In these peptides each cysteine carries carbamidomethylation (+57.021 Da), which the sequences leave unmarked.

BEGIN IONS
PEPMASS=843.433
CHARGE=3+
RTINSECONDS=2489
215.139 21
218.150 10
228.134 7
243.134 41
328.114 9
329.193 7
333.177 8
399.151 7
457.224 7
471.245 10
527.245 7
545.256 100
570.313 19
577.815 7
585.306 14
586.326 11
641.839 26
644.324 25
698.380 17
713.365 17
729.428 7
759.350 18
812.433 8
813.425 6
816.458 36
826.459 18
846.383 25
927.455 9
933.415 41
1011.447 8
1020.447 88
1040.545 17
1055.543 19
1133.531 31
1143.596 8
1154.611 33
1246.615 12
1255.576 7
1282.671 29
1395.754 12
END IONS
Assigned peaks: [(218.150, "y2+ +AK"), (333.177, "y3+ +D"), (545.256, "y5+ +PD"), (644.324, "y6+ +V"), (759.350, "y7+ +D"), (846.383, "y8+ +S"), (933.415, "y9+ +S"), (1020.447, "y10+ +S"), (1133.531, "y11+ +L"), (1246.615, "y12+ +L"), (243.134, "b2+ +LE"), (471.245, "b4+ +LD"), (570.313, "b5+ +V"), (1055.543, "b9+"), (1154.611, "b10+ +V"), (577.815, "b10++"), (1282.671, "b11+ +Q"), (641.839, "b11++"), (1395.754, "b12+ +L"), (698.380, "b12++"), (527.245, "y5-H2O+"), (215.139, "a2+"), (228.134, "VQ internal"), (328.114, "PDD internal"), (399.151, "PDDA internal")]
Best hit: LELDVKPEMVQLLSSSDVPDDAK
Estimated confidence: near certain
Modifications: none; Calculated monoisotopic mass: 2527.2727 Da
Probably mixed in: FRPSSAYDSPFLTTNAGGPVYNNVSSLTVGPR (4+, m/z 843.67): y3+ 329.193, y7+ 729.428, y8+ 816.458, b9+ 1011.447, b11+ 1255.576

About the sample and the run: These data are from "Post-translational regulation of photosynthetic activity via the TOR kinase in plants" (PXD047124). Species of origin: Nicotiana benthamiana. The sample: material: leaf. The enzyme used for digestion was trypsin. Data were collected with HCD fragmentation on Q Exactive.